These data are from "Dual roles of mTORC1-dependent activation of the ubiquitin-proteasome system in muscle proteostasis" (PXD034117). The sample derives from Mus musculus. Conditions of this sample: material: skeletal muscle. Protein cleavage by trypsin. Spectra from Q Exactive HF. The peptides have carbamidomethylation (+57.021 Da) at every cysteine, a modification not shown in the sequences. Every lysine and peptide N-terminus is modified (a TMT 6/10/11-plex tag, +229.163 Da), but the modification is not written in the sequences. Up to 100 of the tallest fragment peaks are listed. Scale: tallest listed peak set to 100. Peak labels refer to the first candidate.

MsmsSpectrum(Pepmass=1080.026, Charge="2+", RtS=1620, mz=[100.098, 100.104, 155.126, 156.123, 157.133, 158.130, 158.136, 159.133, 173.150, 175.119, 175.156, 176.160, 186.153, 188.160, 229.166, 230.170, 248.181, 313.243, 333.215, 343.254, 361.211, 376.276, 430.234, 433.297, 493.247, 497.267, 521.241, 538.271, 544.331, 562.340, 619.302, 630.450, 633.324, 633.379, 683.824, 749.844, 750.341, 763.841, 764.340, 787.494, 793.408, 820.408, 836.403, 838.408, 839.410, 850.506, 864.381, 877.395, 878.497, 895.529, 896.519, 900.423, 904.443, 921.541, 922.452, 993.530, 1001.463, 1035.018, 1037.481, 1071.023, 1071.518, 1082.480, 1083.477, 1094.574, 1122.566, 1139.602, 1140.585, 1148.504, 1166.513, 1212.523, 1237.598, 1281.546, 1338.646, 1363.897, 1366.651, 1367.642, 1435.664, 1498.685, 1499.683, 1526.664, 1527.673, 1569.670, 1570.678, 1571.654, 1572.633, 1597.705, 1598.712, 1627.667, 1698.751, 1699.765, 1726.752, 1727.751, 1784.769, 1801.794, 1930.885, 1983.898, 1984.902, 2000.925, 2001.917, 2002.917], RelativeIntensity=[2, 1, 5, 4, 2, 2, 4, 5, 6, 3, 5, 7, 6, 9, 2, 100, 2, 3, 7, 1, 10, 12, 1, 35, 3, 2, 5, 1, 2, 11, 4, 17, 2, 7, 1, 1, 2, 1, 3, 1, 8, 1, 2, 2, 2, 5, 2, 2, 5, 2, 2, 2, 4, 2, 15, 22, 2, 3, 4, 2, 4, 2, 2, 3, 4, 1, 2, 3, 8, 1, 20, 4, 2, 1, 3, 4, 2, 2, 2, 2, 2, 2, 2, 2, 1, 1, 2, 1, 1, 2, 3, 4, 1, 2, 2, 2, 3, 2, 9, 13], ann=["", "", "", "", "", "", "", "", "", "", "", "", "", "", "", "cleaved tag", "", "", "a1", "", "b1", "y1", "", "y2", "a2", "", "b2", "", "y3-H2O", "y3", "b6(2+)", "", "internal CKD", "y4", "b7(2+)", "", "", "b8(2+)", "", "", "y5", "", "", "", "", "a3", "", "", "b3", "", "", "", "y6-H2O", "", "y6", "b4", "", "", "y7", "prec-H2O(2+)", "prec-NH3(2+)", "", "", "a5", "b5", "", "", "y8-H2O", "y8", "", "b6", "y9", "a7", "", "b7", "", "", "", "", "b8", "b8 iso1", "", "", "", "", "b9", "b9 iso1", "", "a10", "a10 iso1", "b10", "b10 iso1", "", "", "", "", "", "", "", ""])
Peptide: MCKDEDECAEGK - 99%
PTMs: only the fixed ones
Calculated monoisotopic mass: 2158.0313 Da
Explained intensity: 64%
Backbone bonds with an ion: 11 of 11